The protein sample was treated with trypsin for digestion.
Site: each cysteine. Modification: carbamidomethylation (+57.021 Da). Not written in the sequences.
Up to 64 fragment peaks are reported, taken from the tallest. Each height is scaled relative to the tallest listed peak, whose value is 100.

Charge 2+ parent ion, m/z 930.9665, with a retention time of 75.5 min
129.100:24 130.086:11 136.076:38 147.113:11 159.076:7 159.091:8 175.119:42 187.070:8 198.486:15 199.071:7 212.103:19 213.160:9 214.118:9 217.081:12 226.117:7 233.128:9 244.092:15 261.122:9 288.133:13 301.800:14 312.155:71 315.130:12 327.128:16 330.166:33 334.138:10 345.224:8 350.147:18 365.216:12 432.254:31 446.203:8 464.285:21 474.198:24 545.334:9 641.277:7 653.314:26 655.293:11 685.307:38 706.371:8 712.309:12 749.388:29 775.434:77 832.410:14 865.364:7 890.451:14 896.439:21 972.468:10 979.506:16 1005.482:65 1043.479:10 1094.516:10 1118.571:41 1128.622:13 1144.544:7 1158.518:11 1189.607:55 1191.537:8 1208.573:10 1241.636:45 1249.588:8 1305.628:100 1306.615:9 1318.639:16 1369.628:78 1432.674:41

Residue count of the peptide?
Number of residues: 17.

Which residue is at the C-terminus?
K = lysine.

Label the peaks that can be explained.
y1 +K at 147.113 | y3 +AF at 365.216 | y4 +V at 464.285 | y7 +PDV at 775.434 | y8 +D at 890.451 | y9 +D at 1005.482 | y10 +I at 1118.571 | y11 +A at 1189.607 | y12 +E at 1318.639 | y13 +N at 1432.674 | b2 +DT at 217.081 | b3 +I at 330.166 | y1-NH3 at 130.086 | b2-H2O at 199.071 | b3-H2O at 312.155 | b6-NH3 at 655.293 | int. NEA at 315.130

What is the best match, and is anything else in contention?
DTIVNEAIDDPDVVAFK
Estimated probability: 0.99

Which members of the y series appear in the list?
y1, y3, y4, y7, y8, y9, y10, y11, y12 and y13.